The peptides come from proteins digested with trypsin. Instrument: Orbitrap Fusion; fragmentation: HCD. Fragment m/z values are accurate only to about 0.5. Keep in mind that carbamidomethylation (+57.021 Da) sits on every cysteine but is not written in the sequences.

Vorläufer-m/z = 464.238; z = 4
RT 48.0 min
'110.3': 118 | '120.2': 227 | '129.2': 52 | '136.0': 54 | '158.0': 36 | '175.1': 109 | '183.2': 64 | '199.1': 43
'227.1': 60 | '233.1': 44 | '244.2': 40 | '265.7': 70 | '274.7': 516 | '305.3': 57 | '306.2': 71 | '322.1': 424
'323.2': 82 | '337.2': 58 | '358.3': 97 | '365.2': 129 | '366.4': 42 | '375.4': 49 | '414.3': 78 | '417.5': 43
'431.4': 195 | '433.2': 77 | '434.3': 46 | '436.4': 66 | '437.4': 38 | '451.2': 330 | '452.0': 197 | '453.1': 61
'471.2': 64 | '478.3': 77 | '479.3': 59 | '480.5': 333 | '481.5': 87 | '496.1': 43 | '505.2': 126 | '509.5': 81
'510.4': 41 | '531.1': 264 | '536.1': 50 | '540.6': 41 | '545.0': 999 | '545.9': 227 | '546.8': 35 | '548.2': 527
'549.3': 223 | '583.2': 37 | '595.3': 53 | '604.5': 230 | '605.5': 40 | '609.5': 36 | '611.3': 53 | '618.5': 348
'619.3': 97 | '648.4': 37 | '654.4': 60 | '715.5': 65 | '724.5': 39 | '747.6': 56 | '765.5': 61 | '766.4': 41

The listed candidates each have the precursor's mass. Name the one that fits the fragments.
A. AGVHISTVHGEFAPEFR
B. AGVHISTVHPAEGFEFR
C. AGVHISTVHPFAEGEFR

A; AGVHISTVHGEFAPEFR. b and y ions matched in the spectrum: 18 for A, 13 for B and 13 for C.

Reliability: 99%
Peak assignments: [(545.0, "b11²⁺"), (548.2, "y4"), (274.7, "y4²⁺"), (322.1, "y2"), (618.5, "b12²⁺"), (480.5, "b10²⁺"), (451.2, "y3"), (120.2, "F immonium"), (549.3, "y4+i"), (365.2, "b4"), (175.1, "y1"), (619.3, "y5"), (433.2, "y3-H2O"), (478.3, "b5"), (765.5, "b8"), (129.2, "b2"), (158.0, "y1-NH3")]